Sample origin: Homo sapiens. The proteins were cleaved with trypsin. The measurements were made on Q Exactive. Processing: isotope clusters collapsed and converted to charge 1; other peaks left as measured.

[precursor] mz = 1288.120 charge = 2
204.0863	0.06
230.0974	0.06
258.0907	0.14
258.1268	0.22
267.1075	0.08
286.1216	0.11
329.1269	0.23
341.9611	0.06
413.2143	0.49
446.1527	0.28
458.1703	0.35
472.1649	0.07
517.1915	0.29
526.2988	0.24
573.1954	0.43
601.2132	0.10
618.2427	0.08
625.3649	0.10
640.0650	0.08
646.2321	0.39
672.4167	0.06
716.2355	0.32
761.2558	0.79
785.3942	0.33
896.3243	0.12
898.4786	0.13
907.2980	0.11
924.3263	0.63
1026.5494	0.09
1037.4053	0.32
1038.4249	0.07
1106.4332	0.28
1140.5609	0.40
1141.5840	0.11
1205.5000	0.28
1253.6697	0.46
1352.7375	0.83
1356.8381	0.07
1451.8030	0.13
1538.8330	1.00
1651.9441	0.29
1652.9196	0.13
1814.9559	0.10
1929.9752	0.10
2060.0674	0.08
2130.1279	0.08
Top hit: [+57.0215]-MPC[+57.0215]AEDYLSVVLNQLC[+57.0215]VLHEK
Posterior probability: 0.65
Other candidates: M[+57.0215]PC[+57.0215]AEDYLSVVLNQLC[+57.0215]VLHEK - 0.10
The doubt is over which residue is modified.
Assignments under the best match:
230.0974 → int PC[+57.0215]-28
258.0907 → int PC[+57.0215]
258.1268 → a2
267.1075 → int HE
286.1216 → b2
329.1269 → int PC[+57.0215]A
413.2143 → y3
446.1527 → b3
458.1703 → int PC[+57.0215]AE
517.1915 → b4
526.2988 → y4
573.1954 → int PC[+57.0215]AED
625.3649 → y5
646.2321 → b5
761.2558 → b6
785.3942 → y6
896.3243 → a7
898.4786 → y7
924.3263 → b7
1026.5494 → y8
1037.4053 → b8
1106.4332 → b9-18
1205.5000 → b10-18
1253.6697 → y10
1352.7375 → y11
1451.8030 → y12
1538.8330 → y13
1651.9441 → y14
1814.9559 → y15